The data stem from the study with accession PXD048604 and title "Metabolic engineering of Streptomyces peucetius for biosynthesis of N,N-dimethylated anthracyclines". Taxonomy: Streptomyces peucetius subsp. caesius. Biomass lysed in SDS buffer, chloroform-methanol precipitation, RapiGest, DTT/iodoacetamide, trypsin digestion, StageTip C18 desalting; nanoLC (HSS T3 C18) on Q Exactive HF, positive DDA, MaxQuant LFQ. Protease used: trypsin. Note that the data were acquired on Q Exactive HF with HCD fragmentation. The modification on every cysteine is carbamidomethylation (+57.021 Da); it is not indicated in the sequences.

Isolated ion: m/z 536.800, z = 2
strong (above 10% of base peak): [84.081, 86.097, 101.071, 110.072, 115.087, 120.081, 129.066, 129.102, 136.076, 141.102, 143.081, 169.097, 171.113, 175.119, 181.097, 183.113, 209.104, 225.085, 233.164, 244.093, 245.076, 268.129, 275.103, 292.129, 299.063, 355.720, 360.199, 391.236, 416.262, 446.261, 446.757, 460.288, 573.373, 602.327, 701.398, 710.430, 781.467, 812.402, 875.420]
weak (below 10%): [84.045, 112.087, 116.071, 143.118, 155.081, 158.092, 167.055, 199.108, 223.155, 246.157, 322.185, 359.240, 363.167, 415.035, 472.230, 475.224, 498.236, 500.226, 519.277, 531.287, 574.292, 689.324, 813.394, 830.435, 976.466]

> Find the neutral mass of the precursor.
Take the m/z, subtract 1.00728, multiply what remains by 2, and you get 1071.585 Da.

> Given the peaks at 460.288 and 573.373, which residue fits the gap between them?
The observed gap, 113.085, agrees with the residue mass of leucine or isoleucine (L/I), 113.084.

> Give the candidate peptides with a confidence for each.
{"YQAHLTIAR": "99%"}

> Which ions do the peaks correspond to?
[(136.076, "imm(Y)"), (781.467, "y7"), (175.119, "y1"), (573.373, "y5"), (460.288, "y4"), (710.430, "y6"), (86.097, "imm(L/I)"), (292.129, "b2"), (110.072, "imm(H)"), (355.720, "y6++"), (209.104, "internal AH"), (101.071, "imm(Q)"), (391.236, "y7++"), (446.757, "y8-NH3++"), (275.103, "b2-NH3"), (446.261, "y8-H2O++"), (363.167, "b3"), (500.226, "b4"), (112.087, "imm(R-NH3)"), (359.240, "y3"), (472.230, "a4"), (158.092, "y1-NH3"), (84.045, "imm(Q-NH3)"), (246.157, "y2"), (322.185, "internal AHL")]

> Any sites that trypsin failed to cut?
No site was missed.

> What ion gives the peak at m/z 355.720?
The peak at m/z 355.720 comes from y6++, that is, the last 6 residues (HLTIAR), charge 2+.

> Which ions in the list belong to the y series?
y1, y2, y3, y4, y5, y6 and y7.

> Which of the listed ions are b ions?
b2, b3 and b4.